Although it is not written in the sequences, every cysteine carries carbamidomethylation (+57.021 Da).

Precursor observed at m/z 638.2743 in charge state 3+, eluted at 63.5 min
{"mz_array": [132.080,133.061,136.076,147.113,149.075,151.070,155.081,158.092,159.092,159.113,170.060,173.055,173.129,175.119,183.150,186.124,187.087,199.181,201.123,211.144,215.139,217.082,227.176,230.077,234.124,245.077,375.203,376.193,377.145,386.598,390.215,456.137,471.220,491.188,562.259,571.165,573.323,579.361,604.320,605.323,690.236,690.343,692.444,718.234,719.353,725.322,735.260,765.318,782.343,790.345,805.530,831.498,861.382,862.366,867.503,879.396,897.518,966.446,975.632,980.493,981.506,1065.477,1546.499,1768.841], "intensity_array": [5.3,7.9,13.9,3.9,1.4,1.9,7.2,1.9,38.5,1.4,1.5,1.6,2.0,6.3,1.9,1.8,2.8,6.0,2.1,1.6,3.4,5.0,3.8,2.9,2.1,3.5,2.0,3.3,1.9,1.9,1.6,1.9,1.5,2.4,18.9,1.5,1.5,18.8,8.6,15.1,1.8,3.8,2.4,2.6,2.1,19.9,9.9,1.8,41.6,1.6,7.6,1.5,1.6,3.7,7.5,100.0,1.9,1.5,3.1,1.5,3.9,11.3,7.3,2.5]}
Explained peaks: 136.076 -> imm(Y), 155.081 -> int(PG), 158.092 -> y1-NH3, 159.092 -> imm(W), 175.119 -> y1, 217.082 -> a2, 230.077 -> int(ND), 245.077 -> b2, 375.203 -> int(NFI), 376.193 -> y3, 377.145 -> int(DNF), 456.137 -> b4-H2O, 491.188 -> int(NDNF), 562.259 -> y5, 571.165 -> b5-NH3, 718.234 -> b6-NH3, 725.322 -> y6, 735.260 -> b6, 765.318 -> y7-NH3, 782.343 -> y7, 861.382 -> y8-H2O, 862.366 -> y8-NH3, 879.396 -> y8, 1065.477 -> y9
Assignment: DENDNFIWPGYGENSR
Estimated confidence: 99%
Other candidates: none
PTMs: none; Calculated mass: 1911.8024 Da; Backbone bonds with an ion: 9 of 15; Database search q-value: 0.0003; Observed mass: 1911.801 Da; Order not fixed by the main ion series: D1-E2, N3-F6, G12-E13, N14-S15

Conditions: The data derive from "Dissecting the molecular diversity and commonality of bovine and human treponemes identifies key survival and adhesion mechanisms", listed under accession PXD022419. The sample: organism: Treponema phagedenis; material: cell pellet. The protease used was trypsin. The instrument was Q Exactive.